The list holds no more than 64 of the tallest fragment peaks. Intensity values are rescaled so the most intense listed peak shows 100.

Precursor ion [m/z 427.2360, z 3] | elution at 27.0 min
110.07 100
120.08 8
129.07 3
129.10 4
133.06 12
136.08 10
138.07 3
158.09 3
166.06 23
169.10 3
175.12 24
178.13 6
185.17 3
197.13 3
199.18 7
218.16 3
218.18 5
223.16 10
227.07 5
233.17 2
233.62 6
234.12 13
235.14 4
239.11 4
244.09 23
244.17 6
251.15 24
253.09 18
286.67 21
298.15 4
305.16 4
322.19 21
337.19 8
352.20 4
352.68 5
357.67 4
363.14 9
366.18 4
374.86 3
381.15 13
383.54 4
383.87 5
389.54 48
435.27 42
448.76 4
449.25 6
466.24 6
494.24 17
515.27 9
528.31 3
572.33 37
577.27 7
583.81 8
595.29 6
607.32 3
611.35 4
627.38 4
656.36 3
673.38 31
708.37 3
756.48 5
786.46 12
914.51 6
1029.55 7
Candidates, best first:
- IHDQITHLFR (99%)
Precursor error: +2.2 ppm
Neutral mass: 1278.686 Da
Stretches of unproven order: none
Peak labels: 175.12 (y1), 322.19 (y2), 435.27 (y3), 572.33 (y4), 286.67 (y4^2), 673.38 (y5), 337.19 (y5^2), 786.46 (y6), 914.51 (y7), 1029.55 (y8), 515.27 (y8^2), 583.81 (y9^2), 389.54 (y9^3), 251.15 (b2), 366.18 (b3), 494.24 (b4), 607.32 (b5), 708.37 (b6), 158.09 (y1-17), 305.16 (y2-17), 448.76 (y7-18^2), 449.25 (y7-17^2), 223.16 (a2), 466.24 (a4), 239.11 (internal TH), 244.09 (internal DQ), 253.09 (internal HD), 352.20 (internal ITH), 381.15 (internal HDQ), 110.07 (immonium H), 120.08 (immonium F)

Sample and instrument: Protease: trypsin. Acquisition was done on Q Exactive.